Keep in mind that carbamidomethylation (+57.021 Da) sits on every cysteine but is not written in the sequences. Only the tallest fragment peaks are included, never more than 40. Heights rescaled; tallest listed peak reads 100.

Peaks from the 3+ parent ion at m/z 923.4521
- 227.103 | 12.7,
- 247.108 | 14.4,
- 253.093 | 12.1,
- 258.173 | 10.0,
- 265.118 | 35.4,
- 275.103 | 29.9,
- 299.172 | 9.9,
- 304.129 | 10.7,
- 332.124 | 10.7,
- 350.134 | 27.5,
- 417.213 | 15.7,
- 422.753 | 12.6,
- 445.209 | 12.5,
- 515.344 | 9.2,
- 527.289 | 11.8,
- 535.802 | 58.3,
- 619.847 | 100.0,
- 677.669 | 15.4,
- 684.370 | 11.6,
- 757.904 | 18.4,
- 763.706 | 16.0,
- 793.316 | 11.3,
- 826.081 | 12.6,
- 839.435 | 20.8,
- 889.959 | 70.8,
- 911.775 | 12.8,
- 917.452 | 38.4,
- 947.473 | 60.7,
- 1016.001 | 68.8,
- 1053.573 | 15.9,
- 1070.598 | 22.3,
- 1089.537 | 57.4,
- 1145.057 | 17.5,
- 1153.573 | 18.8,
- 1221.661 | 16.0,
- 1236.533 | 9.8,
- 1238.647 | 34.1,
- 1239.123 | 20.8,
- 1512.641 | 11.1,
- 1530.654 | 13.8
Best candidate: EYGLQFHDTYFEPAPEVTEALRR
ID confidence: 0.99
Modified residues: none | Calculated mass: 2767.3242 Da | Share of listed intensity explained: 85% | Bonds covered: 14 of 22 | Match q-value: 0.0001 | From protein: Cytochrome b-c1 complex subunit 7 (CELE_T02H6.11, Q9N5E4) | Protein positions: 35-57 | Organism: Caenorhabditis elegans
Peak labels: 227.103 [internal EP]; 253.093 [internal HD]; 258.173 [y4++]; 265.118 [a2]; 275.103 [b2-H2O]; 299.172 [internal GLQ]; 332.124 [b3-H2O]; 350.134 [b3]; 422.753 [y7++]; 445.209 [b4-H2O]; 515.344 [y4]; 527.289 [y9-NH3++]; 535.802 [y9++]; 619.847 [y11++]; 684.370 [y12++]; 757.904 [y13++]; 826.081 [y21+++]; 839.435 [y14++]; 889.959 [y15++]; 917.452 [parent-H2O+++]; 947.473 [y16++]; 1016.001 [y17++]; 1053.573 [y9-NH3]; 1070.598 [y9]; 1089.537 [y18++]; 1145.057 [y19-NH3++]; 1153.573 [y19++]; 1221.661 [y11-NH3]; 1236.533 [b10-H2O]; 1512.641 [b12-H2O]; 1530.654 [b12]

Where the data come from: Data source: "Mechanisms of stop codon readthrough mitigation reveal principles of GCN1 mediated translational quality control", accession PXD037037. Species listed for the study: Caenorhabditis elegans and Homo sapiens. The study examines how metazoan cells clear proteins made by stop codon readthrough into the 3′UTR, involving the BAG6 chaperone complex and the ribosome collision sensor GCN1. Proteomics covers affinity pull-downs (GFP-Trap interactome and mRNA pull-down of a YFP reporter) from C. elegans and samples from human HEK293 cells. Digested with trypsin. Fragmentation by HCD; spectra measured on Q Exactive HF.